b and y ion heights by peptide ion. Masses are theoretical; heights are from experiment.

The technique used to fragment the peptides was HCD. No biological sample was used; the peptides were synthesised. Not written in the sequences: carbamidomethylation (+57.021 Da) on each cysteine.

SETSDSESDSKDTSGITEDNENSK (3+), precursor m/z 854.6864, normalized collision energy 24
'217.0819','276' (b2)
'234.1448','79' (y2)
'318.1296','96' (b3)
'348.1878','59' (y3)
'405.1616','87' (b4)
'468.6989','203' (y8^2)
'520.1885','52' (b5)
'525.2409','68' (y9^2)
'591.2733','87' (y5)
'597.2676','75' (y11^2)
'706.3002','242' (y6)
'736.2632','41' (b7)
'757.2922','113' (b15^2)
'812.8685','67' (y15^2)
'813.8343','295' (b16^2)
'835.3428','323' (y7)
'870.3820','97' (y16^2)
'913.8979','161' (y17^2)
'928.8795','48' (b18^2)
'936.3905','999' (y8)
'978.4193','196' (y18^2)
'1021.9352','130' (y19^2)
'1049.4746','84' (y9)
'1079.4487','302' (y20^2)
'1106.4960','162' (y10)
'1122.9647','206' (y21^2)
'1173.4886','347' (y22^2)
'1193.5281','87' (y11)

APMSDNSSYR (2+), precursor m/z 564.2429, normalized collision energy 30
'169.0972','202' (b2)
'175.1190','30' (y1)
'300.1376','30' (b3)
'338.1823','16' (y2)
'387.1697','25' (b4)
'414.6778','3' (y7^2)
'425.2143','29' (y3)
'480.1980','31' (y8^2)
'502.1966','19' (b5)
'512.2463','51' (y4)
'528.7244','999' (y9^2)
'616.2396','5' (b6)
'626.2892','132' (y5)
'703.2715','3' (b7)
'741.3162','133' (y6)
'790.3036','2' (b8)
'828.3483','600' (y7)
'959.3887','460' (y8)
'1056.4415','35' (y9)

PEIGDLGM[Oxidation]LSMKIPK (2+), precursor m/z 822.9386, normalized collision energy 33
'147.1128','215' (y1)
'227.1026','664' (b2)
'244.1656','999' (y2)
'340.1867','88' (b3)
'357.2496','96' (y3)
'512.2351','230' (b5)
'701.3594','110' (b13^2)
'709.8909','108' (y13^2)
'1020.5580','111' (y9)
'1133.6421','89' (y10)
'1288.6276','95' (b12)
'1305.6906','108' (y12)
'1401.7117','138' (b13)

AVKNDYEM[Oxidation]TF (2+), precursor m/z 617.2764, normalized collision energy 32
'166.0863','864' (y1)
'171.1128','361' (b2)
'267.1339','999' (y2)
'299.2078','49' (b3)
'346.1741','15' (b6^2)
'410.6954','96' (b7^2)
'413.2507','137' (b4)
'414.1693','117' (y3)
'484.2131','81' (b8^2)
'528.2776','281' (b5)
'534.7369','25' (b9^2)
'543.2119','18' (y4)
'691.3409','199' (b6)
'706.2753','21' (y5)
'820.3835','387' (b7)
'967.4189','128' (b8)
'1063.4401','203' (y8)
'1068.4667','31' (b9)

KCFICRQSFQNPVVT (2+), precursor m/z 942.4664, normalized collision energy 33
'120.0655','63' (y1)
'219.1339','245' (y2)
'289.1329','268' (b2)
'415.2551','258' (y4)
'540.7575','176' (b8^2)
'614.2917','266' (b9^2)
'678.3210','649' (b10^2)
'735.3425','999' (b11^2)
'783.8688','498' (b12^2)
'865.4171','165' (b6)

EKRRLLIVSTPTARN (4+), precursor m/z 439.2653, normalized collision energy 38
'133.0608','243' (y1)
'279.6534','438' (y5^2)
'285.6772','50' (b4^2)
'289.1619','85' (y2)
'330.1772','23' (y6^2)
'342.2192','69' (b5^2)
'360.1990','446' (y3)
'398.7612','497' (b6^2)
'414.2459','39' (b3)
'455.3033','771' (b7^2)
'461.2467','999' (y4)
'504.8375','430' (b8^2)
'548.3535','297' (b9^2)
'558.2994','851' (y5)
'598.8773','43' (b10^2)
'796.5152','30' (b6)
'909.5992','27' (b7)

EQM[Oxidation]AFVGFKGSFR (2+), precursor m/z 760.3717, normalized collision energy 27
'175.1190','170' (y1)
'258.1085','234' (b2)
'405.1439','102' (b3)
'466.2408','260' (y4)
'476.1810','96' (b4)
'594.3358','122' (y5)
'623.2494','107' (b5)
'631.8212','403' (y11^2)
'695.8505','222' (y12^2)
'798.4257','999' (y7)
'897.4941','739' (y8)
'1044.5625','486' (y9)
'1115.5996','342' (y10)
'1262.6350','287' (y11)

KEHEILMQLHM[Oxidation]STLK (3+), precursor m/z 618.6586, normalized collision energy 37
'147.1128','999' (y1)
'258.1448','306' (b2)
'260.1969','254' (y2)
'319.1689','66' (b5^2)
'375.7109','131' (b6^2)
'395.2037','72' (b3)
'448.2766','94' (y4)
'487.2604','94' (y8^2)
'505.2604','103' (b8^2)
'524.2463','133' (b4)
'595.3120','282' (y5)
'609.3227','268' (y10^2)
'630.3319','80' (b10^2)
'637.3304','376' (b5)
'732.3709','381' (y6)
'750.4145','291' (b6)
'845.4550','86' (y7)
'881.4550','106' (b7)
'1009.5135','138' (b8)
'1122.5975','102' (b9)

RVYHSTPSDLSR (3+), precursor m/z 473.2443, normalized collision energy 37
'175.1190','203' (y1)
'256.1768','62' (b2)
'262.1510','59' (y2)
'278.6532','383' (b4^2)
'322.1692','184' (b5^2)
'337.6770','155' (y6^2)
'375.2350','363' (y3)
'419.2401','695' (b3)
'490.2620','111' (y4)
'556.2991','308' (b4)
'577.2940','458' (y5)
'643.3311','48' (b5)
'674.3468','999' (y6)
'775.3945','78' (y7)
'862.4265','118' (y8)

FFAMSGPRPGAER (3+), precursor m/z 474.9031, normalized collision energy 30
'175.1190','50' (y1)
'295.1441','67' (b2)
'366.1812','20' (b3)
'391.7170','10' (y7^2)
'420.2278','32' (y8^2)
'463.7438','98' (y9^2)
'529.2640','198' (y10^2)
'529.2729','198' (y5)
'564.7826','999' (y11^2)
'638.3168','310' (y12^2)

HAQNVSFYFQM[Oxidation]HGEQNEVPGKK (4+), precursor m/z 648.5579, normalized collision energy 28
'147.1128','165' (y1)
'209.1033','75' (b2)
'275.6403','173' (b5^2)
'319.1562','359' (b6^2)
'337.1619','96' (b3)
'429.2820','999' (y4)
'451.2048','701' (b4)
'474.2221','72' (b8^2)
'528.3504','173' (y5)
'550.2732','369' (b5)
'603.2859','102' (y15^3)
'611.8124','99' (y11^2)
'637.3052','732' (b6)
'685.3301','141' (y12^2)
'688.6270','152' (b17^3)
'749.3594','187' (y13^2)
'771.4359','210' (y7)
'784.3737','431' (b7)
'822.8936','651' (y14^2)
'904.4252','570' (y15^2)
'947.4370','160' (b8)
'977.9595','416' (y16^2)
'1021.4755','336' (y17^2)
'1032.4369','132' (b17^2)

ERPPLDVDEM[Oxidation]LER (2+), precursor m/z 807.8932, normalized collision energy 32
'175.1190','447' (y1)
'286.1510','999' (b2)
'304.1616','37' (y2)
'383.2037','18' (b3)
'417.2456','51' (y3)
'461.7351','10' (b8^2)
'526.2563','51' (b9^2)
'564.2810','62' (y4)
'568.2686','13' (y9^2)
'593.3406','46' (b5)
'599.7740','29' (b10^2)
'616.7950','44' (y10^2)
'656.3161','38' (b11^2)
'665.3214','431' (y11^2)
'693.3236','282' (y5)
'708.3675','883' (b6)
'743.3719','283' (y12^2)
'807.4359','139' (b7)
'907.4189','279' (y7)
'922.4629','580' (b8)
'1022.4459','34' (y8)
'1051.5055','167' (b9)
'1135.5299','42' (y9)
'1198.5409','54' (b10)
'1232.5828','44' (y10)
'1311.6249','57' (b11)
'1329.6355','344' (y11)
'1440.6675','60' (b12)